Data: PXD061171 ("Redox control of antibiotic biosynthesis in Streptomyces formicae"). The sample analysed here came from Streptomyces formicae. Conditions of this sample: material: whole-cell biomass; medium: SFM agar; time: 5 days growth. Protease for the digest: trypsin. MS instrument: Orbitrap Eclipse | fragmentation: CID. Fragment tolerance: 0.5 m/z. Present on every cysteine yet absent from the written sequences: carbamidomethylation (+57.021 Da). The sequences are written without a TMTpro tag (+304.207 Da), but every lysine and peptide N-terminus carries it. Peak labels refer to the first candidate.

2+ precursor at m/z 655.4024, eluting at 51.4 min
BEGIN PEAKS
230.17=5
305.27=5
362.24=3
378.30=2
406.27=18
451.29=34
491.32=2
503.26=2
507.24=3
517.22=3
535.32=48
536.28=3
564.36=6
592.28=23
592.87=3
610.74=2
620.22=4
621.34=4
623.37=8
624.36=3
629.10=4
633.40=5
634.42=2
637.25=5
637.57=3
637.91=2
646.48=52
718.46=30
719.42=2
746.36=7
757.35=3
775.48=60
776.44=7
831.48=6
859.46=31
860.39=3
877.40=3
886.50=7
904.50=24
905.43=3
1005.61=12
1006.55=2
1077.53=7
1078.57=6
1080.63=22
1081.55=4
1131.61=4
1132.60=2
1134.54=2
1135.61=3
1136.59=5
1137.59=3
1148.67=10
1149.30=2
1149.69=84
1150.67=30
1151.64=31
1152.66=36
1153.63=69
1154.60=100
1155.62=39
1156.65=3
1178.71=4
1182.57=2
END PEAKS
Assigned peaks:
y1+	451.29
y4+	718.46
y5+	775.48
y6+	904.50
b1+	406.27
b2+	535.32
b3+	592.28
b5+	746.36
b6+	859.46
y6-H2O+	886.50
b2-H2O+	517.22
a1+	378.30
a2+	507.24
a6+	831.48
p-H2O++	646.48
b2+ isotope	536.28
y4+ isotope	719.42
y5+ isotope	776.44
b6+ isotope	860.39
y6+ isotope	905.43
Match: TEGPGLK
Match probability: 99%
Formula: C46[13C]14H102N10[15N]4O17
Precursor error: +0.3 ppm
Intensity explained: 40%
Bonds covered: 5 of 6
From protein: Uncharacterized protein (KY5_6407c, A0A291QJ05)
Position in protein: 375-381
Organism: Streptomyces formicae
Residues the ladder does not order: P4-G5